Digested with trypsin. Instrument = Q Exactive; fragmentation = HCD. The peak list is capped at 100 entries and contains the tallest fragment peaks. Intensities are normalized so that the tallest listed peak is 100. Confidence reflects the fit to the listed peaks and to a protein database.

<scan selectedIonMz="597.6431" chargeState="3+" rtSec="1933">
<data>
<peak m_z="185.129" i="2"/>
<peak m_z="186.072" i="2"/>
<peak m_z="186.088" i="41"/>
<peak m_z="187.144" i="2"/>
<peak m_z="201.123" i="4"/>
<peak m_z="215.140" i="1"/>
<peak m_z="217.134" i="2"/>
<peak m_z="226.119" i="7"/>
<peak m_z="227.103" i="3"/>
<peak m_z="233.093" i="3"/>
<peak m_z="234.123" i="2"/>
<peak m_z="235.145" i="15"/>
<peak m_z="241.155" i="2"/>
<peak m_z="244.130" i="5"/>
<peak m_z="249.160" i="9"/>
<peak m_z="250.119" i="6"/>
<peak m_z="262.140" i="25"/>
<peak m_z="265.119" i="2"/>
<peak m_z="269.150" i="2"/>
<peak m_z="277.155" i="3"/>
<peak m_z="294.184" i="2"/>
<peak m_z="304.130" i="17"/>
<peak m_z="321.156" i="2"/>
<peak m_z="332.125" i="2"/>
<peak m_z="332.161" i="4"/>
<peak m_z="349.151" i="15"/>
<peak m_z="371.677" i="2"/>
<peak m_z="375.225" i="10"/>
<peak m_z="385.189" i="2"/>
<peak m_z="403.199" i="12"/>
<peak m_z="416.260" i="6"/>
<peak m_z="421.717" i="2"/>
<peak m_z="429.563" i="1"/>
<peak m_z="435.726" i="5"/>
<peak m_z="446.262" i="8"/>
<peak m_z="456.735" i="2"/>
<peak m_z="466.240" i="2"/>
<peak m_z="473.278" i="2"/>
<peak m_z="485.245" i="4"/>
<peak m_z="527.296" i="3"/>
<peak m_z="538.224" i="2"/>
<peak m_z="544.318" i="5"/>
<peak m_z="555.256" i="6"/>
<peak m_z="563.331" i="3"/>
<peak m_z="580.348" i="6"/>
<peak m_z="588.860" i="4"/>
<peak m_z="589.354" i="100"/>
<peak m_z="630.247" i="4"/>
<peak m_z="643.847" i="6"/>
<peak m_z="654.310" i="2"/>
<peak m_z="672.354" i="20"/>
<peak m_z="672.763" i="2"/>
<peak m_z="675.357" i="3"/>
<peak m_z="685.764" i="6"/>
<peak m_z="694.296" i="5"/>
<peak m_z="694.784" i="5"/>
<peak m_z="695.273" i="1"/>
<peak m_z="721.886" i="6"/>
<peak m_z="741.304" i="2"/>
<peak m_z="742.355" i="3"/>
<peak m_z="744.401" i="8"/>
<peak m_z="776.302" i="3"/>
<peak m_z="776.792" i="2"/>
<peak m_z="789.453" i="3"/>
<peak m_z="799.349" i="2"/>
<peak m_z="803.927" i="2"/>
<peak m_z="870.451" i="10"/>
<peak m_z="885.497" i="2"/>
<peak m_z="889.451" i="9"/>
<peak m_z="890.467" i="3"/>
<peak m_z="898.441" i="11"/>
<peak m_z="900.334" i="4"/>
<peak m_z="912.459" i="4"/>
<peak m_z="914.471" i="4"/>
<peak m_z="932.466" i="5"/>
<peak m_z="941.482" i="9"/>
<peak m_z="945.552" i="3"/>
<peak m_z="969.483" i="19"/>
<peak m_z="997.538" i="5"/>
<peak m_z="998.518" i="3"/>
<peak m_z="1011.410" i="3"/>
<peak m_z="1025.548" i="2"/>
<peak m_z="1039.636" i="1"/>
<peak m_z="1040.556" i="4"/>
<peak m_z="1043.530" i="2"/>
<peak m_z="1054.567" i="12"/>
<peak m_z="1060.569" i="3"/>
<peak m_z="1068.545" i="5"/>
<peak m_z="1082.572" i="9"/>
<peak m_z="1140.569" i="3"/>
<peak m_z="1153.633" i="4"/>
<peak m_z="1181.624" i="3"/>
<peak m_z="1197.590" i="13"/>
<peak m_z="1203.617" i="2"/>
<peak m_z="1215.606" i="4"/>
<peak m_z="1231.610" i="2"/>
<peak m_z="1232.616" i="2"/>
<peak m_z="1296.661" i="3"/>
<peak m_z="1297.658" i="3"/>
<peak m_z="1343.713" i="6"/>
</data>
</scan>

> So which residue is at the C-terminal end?
Lysine (K)

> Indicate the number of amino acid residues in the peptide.
16 residues.

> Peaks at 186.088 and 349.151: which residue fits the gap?
The spacing of 163.063 matches tyrosine (Y), whose residue mass is 163.063.

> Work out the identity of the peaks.
186.088 b2, 244.130 y2-H2O, 262.140 y2, 321.156 a3, 332.125 b3-NH3, 349.151 b3, 375.225 y3, 446.262 y4, 473.278 y8++, 643.847 y11++, 672.354 y12++, 721.886 y13++, 742.355 int. PEDRPF, 789.453 y7, 945.552 y8, 1060.569 y9

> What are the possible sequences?
1. ANYVGPEDRPFVALDK [0.99]

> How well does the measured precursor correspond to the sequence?
Against the calculated m/z of 597.6406, the error is +4.2 ppm.

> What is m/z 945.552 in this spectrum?
The peak at m/z 945.552 comes from y8, that is, the last 8 residues (RPFVALDK), charge 1+.